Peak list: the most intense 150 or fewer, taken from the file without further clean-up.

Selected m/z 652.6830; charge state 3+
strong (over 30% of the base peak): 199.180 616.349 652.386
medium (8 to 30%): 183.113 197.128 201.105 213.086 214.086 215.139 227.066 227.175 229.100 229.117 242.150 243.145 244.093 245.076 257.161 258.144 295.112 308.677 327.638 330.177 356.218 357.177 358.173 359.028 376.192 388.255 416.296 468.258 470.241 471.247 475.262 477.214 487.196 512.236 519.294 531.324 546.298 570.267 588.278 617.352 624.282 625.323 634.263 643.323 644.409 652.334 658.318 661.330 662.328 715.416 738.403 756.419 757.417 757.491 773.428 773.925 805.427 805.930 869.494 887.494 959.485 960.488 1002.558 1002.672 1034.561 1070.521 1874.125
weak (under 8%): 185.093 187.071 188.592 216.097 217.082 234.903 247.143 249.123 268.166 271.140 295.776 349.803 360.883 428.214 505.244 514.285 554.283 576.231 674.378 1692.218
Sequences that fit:
* ILELDTALQDEVPMLQK: 0.99
Molecular formula: C86H146N20O29S; Mass error: -0.7 ppm; Bond coverage: 9 of 16; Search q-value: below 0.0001; Protein match: histidine kinase (CT0531, Q8KF01); Location: 395-411; Protein's organism: Chlorobaculum tepidum; Neutral mass: 1955.027 Da
Peaks accounted for: y5 = 616.349, a2 = 199.180, y8 = 959.485, b2 = 227.175, y5 13C = 617.352, y6 = 715.416, y3 = 388.255, y2-NH3 = 258.144, internal LQD = 357.177, internal PMLQ = 470.241, y4 = 519.294, b3 = 356.218, y9-NH3 = 1070.521, b7 = 756.419, b7-H2O = 738.403, y5^2+ = 308.677, y8 13C = 960.488, b7 13C = 757.417, internal LELD = 471.247, b8 = 869.494, y2-H2O = 257.161, internal ALQD = 428.214

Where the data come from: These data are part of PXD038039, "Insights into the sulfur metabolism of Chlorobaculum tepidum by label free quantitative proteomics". Sample organism: Chlorobaculum tepidum TLS. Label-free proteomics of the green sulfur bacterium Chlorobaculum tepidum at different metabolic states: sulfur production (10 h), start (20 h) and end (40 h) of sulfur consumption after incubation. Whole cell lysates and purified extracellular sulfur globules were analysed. Conditions of this sample: material: whole cell lysate; time: 40 hours post incubation. Digestion enzyme: trypsin. The method of fragmentation was HCD.